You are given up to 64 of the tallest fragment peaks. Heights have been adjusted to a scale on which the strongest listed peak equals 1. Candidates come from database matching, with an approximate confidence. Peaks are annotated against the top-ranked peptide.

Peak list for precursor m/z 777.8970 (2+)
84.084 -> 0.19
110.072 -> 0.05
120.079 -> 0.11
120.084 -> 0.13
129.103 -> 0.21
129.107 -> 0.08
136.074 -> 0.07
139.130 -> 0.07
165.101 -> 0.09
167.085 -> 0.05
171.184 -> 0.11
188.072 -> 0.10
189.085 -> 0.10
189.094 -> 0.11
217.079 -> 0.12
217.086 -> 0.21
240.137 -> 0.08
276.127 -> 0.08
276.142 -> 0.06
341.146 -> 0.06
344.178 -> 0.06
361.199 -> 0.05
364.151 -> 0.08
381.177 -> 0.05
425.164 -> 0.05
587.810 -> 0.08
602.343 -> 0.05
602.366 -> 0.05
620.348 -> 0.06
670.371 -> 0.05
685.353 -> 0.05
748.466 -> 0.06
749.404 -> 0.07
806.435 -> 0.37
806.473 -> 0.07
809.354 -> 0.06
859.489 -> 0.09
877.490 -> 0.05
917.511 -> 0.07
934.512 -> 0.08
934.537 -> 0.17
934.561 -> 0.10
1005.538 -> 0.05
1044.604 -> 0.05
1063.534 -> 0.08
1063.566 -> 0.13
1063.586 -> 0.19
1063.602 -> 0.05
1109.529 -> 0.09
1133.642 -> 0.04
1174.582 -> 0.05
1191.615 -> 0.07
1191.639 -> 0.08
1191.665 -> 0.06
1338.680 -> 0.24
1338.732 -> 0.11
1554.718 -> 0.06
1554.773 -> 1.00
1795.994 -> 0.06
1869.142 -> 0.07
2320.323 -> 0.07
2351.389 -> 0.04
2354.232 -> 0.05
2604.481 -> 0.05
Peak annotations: 1554.773 (p) | 806.435 (y6) | 1338.680 (y10) | 934.537 (y7) | 1063.566 (y8) | 217.079 (b2) | 120.079 (imm(F)) | 189.085 (a2) | 1109.529 (b9) | 364.151 (b3) | 587.810 (y9-NH3 2+) | 749.404 (y5) | 917.511 (y7-NH3) | 1191.615 (y9) | 361.199 (GFR internal) | 602.343 (y4) | 1174.582 (y9-NH3)
Proposed sequence: SEFQEKGFRIQW, probability 99%
PTMs: none
Error: +10.8 ppm
Intensity explained: 43%
Bonds covered: 8 of 11
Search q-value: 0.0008
Measured neutral mass: 1553.779 Da

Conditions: In terms of species, the sample is from Homo sapiens. The study asks whether the peptide-editing chaperone tapasin focuses the MHC class I peptide repertoire toward high-affinity ligands. MHC class I peptides were eluted from 721.220 cells engineered to express tapasin and one of three closely related allomorphs: HLA-B*44:02 (tapasin dependent), HLA-B*44:05 (tapasin independent) or HLA-B*44:05 W147A (tapasin dependent). The peptides of each line were fractionated into pools and analysed by mass spectrometry. Sample details: strain: LCL 721.220; material: B-lymphoblast cell line; genotype: HLA-B*44:02 with tapasin; extract: MHC class I immunoaffinity purified peptides, acid eluted; fraction: 7. No protease step here; the peptides were measured undigested. The peptides were measured on TripleTOF 5600.